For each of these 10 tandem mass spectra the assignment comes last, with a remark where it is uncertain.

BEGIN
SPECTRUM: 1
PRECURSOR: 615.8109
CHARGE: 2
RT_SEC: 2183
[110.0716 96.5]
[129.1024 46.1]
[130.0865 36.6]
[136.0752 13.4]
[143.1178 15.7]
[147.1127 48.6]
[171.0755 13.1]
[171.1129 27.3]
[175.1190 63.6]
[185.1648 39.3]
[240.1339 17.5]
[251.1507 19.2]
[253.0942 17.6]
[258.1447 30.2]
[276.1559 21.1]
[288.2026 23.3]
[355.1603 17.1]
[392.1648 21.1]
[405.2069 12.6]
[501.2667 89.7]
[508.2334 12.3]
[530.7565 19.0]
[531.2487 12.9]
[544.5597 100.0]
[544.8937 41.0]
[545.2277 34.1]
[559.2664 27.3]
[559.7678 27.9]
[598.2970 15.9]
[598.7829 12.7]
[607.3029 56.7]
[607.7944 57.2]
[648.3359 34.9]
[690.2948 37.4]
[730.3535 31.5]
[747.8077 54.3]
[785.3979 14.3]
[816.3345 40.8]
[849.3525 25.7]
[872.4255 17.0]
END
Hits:
  LGSTSHFPQEK, very strong, 99%
Annotation: 110.0716 H immonium; 129.1024 y1-H2O+; 130.0865 y1-NH3+; 143.1178 a2+; 147.1127 y1+; 171.1129 b2+; 240.1339 b3-H2O+; 258.1447 b3+; 276.1559 y2+; 355.1603 int PQE; 501.2667 y4+; 530.7565 y9++; 559.2664 y10++; 559.7678 y10++ iso1; 648.3359 y5+; 730.3535 b7+; 785.3979 y6+; 872.4255 y7+

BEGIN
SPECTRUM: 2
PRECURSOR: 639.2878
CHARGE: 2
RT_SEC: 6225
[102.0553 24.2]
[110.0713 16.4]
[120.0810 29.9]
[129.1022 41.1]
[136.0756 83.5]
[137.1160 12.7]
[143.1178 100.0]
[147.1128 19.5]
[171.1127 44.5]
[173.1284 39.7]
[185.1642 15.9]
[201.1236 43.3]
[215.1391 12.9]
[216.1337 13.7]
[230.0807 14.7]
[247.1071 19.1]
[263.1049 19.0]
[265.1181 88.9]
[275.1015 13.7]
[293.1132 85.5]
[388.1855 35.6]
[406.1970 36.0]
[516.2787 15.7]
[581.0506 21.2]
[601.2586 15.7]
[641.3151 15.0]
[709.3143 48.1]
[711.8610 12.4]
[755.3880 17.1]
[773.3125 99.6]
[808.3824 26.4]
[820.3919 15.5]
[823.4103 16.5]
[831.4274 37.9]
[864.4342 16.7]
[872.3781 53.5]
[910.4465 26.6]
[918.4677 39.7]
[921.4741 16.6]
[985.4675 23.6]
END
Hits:
  EYLVGDYSM[Oxidation]GK, strong, 90%
Annotation: 102.0553 a1+; 129.1022 y1-H2O+; 136.0756 Y immonium; 147.1128 y1+; 265.1181 a2+; 275.1015 b2-H2O+; 293.1132 b2+; 388.1855 b3-H2O+; 406.1970 b3+; 601.2586 y5+; 709.3143 y7-CH4SO+; 773.3125 y7+; 808.3824 y8-CH4SO+; 872.3781 y8+; 985.4675 y9+

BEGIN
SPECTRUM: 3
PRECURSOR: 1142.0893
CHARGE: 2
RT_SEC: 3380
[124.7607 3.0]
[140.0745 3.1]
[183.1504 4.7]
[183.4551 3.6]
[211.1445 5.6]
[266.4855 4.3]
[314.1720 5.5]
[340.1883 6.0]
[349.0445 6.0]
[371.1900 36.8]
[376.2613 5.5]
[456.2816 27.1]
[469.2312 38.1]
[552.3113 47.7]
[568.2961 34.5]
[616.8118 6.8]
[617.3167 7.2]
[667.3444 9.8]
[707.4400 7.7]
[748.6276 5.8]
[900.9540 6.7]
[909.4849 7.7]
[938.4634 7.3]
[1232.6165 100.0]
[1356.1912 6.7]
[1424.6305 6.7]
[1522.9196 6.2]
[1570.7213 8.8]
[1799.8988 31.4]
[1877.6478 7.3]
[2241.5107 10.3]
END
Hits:
  AELGIPLEEVPPEEIN[Deamidated]YLTR, strong, 90%
Annotation: 183.1504 int IP-CO; 211.1445 int IP; 314.1720 b3+; 340.1883 int PLE; 371.1900 b4+; 469.2312 int PLEE; 552.3113 y4+; 568.2961 int PLEEV; 616.8118 y10++; 617.3167 y10++ iso1; 667.3444 y5+; 909.4849 y7+; 1232.6165 y10+; 1799.8988 y15+

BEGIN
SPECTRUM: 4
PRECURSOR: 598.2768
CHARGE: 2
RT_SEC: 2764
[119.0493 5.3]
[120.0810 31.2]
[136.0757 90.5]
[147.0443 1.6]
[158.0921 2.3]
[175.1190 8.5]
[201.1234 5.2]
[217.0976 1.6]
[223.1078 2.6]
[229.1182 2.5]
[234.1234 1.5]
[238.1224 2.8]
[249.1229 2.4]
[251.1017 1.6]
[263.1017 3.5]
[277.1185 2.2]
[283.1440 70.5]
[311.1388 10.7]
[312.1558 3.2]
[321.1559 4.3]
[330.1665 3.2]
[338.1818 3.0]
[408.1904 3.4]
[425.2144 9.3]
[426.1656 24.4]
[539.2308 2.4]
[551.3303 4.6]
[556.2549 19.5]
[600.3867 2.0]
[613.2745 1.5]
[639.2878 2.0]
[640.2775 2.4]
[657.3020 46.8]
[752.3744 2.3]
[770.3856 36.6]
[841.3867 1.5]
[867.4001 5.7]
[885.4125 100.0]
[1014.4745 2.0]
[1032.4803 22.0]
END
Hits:
  YFN[Deamidated]LTMSYR, very strong, 99%
Annotation: 120.0810 F immonium; 136.0757 Y immonium; 158.0921 y1-NH3+; 175.1190 y1+; 201.1234 int N[Deamidated]L-CO; 223.1078 int SY-CO; 229.1182 int N[Deamidated]L; 251.1017 int SY; 263.1017 int FN[Deamidated]; 283.1440 a2+; 311.1388 b2+; 312.1558 int N[Deamidated]LT-H2O; 321.1559 y2-NH3+; 330.1665 int N[Deamidated]LT; 338.1818 y2+; 408.1904 y3-NH3+; 425.2144 y3+; 426.1656 b3+; 539.2308 y4-NH3+; 556.2549 y4+; 639.2878 y5-H2O+; 640.2775 y5-NH3+; 657.3020 y5+; 752.3744 y6-H2O+; 770.3856 y6+; 867.4001 y7-H2O+; 885.4125 y7+; 1014.4745 y8-H2O+; 1032.4803 y8+

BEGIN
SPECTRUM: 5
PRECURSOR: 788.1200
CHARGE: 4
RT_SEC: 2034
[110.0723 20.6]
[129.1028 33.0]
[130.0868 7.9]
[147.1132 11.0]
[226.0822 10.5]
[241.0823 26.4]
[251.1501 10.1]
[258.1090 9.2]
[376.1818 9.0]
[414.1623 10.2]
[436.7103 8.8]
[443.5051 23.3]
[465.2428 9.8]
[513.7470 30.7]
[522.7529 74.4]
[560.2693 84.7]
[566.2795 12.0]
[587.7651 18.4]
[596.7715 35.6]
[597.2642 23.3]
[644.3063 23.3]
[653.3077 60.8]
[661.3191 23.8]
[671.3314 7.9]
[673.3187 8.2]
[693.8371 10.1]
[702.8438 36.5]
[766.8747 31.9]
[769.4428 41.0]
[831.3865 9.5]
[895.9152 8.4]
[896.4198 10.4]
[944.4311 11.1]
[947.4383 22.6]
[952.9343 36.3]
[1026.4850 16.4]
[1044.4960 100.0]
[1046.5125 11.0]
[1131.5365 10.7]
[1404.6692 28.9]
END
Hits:
  VDLHTSGEHSELVQEENLSPGTQTPSNDK at M+1, weak, 55%
  VDLHTSGEHSELVQEEN[Deamidated]LSPGTQTPSNDK, very weak, 35%
Annotation for the leading candidate: 110.0723 H immonium; 129.1028 y1-H2O+; 130.0868 y1-NH3+; 147.1132 y1+; 251.1501 int LH; 258.1090 int QE; 376.1818 y3+; 414.1623 int PSND; 436.7103 y8-H2O++; 465.2428 b4+; 513.7470 y10-H2O++; 522.7529 y10++; 560.2693 y5+; 587.7651 b11-H2O++; 596.7715 b11++; 644.3063 b12-H2O++; 653.3077 b12++; 661.3191 y6+; 673.3187 b18+++; 693.8371 b13-H2O++; 702.8438 b13++; 766.8747 b14++; 831.3865 b15++; 895.9152 b16++; 896.4198 b16++ iso1; 944.4311 b17-NH3++; 947.4383 y9+; 952.9343 b17++; 1026.4850 y10-H2O+; 1044.4960 y10+; 1131.5365 y11+; 1404.6692 b13+

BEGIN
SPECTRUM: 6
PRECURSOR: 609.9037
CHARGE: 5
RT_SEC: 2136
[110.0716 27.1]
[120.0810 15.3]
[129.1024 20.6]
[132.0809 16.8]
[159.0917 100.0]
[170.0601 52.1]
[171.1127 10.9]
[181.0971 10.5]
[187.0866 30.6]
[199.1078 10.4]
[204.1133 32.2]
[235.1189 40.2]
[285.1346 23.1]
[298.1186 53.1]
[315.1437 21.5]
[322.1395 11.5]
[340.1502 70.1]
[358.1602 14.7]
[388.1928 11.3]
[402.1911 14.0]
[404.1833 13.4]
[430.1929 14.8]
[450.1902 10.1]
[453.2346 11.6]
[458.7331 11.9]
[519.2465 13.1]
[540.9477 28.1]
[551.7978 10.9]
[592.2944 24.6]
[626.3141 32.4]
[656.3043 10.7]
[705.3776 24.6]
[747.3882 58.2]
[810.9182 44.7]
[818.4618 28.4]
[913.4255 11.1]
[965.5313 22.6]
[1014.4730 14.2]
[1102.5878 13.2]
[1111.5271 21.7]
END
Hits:
  WQPTASEPVKDADPHFHHFLLSQTEK, strong, 90%
Annotation: 110.0716 H immonium; 120.0810 F immonium; 129.1024 y1-H2O+; 159.0917 W immonium; 171.1127 int PT-CO; 181.0971 int PT-H2O; 199.1078 int PT; 235.1189 int PH; 285.1346 int HF; 298.1186 b2-NH3+; 315.1437 b2+; 430.1929 int KDAD; 519.2465 int PHFH; 540.9477 y13+++; 551.7978 y9++; 592.2944 y5+; 626.3141 int PVKDAD; 656.3043 int PHFHH; 705.3776 y6+; 810.9182 y13++; 818.4618 y7+; 965.5313 y8+; 1102.5878 y9+

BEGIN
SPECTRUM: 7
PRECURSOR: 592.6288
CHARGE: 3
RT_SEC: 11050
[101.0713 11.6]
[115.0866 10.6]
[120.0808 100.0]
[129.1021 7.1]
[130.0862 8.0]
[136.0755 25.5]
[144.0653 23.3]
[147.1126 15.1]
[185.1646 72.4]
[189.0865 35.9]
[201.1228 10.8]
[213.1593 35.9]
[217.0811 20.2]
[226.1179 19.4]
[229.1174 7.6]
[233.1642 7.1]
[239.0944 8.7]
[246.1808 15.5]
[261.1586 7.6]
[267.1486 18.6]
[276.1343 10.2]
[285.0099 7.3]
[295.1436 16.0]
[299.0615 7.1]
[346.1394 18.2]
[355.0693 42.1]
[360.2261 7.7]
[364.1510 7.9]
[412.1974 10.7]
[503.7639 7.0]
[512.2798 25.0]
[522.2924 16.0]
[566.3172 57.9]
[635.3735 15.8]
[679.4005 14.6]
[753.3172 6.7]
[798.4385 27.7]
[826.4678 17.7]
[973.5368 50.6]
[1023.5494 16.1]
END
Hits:
  DTFFQNPQYIFEVK, very strong, 99%
Annotation: 101.0713 Q immonium; 120.0808 F immonium; 129.1021 y1-H2O+; 130.0862 y1-NH3+; 136.0755 Y immonium; 147.1126 y1+; 189.0865 a2+; 201.1228 int EV-CO; 217.0811 b2+; 226.1179 int PQ; 229.1174 int EV; 233.1642 int IF-CO; 246.1808 y2+; 261.1586 int IF; 267.1486 int FF-CO; 276.1343 int FQ; 295.1436 int FF; 346.1394 b3-H2O+; 364.1510 b3+; 503.7639 y8-NH3++; 512.2798 y8++; 522.2924 y4+; 635.3735 y5+; 753.3172 b6+; 798.4385 y6+; 1023.5494 y8+

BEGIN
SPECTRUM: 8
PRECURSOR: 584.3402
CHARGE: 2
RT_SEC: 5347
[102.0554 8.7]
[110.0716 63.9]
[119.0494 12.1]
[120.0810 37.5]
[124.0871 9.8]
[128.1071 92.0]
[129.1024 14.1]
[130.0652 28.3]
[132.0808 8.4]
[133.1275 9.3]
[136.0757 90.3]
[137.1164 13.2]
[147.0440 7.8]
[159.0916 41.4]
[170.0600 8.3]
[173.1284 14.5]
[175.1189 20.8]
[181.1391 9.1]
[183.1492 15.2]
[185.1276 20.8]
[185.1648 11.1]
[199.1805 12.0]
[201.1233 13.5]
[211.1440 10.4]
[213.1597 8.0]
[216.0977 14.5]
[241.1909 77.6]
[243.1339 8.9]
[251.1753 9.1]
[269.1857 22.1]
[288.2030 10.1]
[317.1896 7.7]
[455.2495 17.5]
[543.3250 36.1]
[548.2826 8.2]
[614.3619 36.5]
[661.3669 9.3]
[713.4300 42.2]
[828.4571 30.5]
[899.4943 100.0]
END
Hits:
  [Acetyl]-LIADVAPSAIR, very strong, 99%
Annotation: 128.1071 a1+; 175.1189 y1+; 185.1276 int IA; 241.1909 a2+; 251.1753 b2-H2O+; 269.1857 b2+; 288.2030 y2+; 455.2495 b4+; 543.3250 y5+; 614.3619 y6+; 713.4300 y7+; 828.4571 y8+; 899.4943 y9+

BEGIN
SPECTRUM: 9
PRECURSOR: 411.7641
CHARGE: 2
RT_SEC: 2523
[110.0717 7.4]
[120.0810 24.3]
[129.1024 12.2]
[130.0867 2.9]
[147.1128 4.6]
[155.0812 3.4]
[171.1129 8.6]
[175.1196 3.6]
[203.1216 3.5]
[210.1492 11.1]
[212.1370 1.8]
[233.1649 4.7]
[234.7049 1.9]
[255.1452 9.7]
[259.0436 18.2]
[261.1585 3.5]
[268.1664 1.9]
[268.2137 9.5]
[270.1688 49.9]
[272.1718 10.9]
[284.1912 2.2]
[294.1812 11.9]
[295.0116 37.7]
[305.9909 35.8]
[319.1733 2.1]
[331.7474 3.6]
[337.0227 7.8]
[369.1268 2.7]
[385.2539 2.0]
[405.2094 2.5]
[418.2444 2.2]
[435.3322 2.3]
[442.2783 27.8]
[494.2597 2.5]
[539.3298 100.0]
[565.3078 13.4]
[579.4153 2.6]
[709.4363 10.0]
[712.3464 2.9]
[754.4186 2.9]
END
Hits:
  LGLPGIPR, very strong, 99%
Annotation: 155.0812 int PG; 171.1129 b2+; 175.1196 y1+; 255.1452 y2-NH3+; 268.1664 int GLP; 270.1688 y5++; 272.1718 y2+; 385.2539 y3+; 442.2783 y4+; 539.3298 y5+; 709.4363 y7+

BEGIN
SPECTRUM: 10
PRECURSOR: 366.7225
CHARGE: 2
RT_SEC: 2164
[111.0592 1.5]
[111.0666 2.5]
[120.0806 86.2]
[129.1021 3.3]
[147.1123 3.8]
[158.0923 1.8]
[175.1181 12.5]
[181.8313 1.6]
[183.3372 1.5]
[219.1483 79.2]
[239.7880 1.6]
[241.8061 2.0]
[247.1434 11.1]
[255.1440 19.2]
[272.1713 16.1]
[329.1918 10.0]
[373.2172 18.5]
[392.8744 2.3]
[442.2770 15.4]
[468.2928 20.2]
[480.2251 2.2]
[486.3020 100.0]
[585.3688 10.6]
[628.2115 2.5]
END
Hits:
  FVITPR, very strong, 99%
Annotation: 120.0806 F immonium; 158.0923 y1-NH3+; 175.1181 y1+; 219.1483 a2+; 247.1434 b2+; 255.1440 y2-NH3+; 272.1713 y2+; 373.2172 y3+; 468.2928 y4-H2O+; 486.3020 y4+; 585.3688 y5+

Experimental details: Organism of origin: Homo sapiens. Digestion: trypsin. Fragmentation was done with HCD.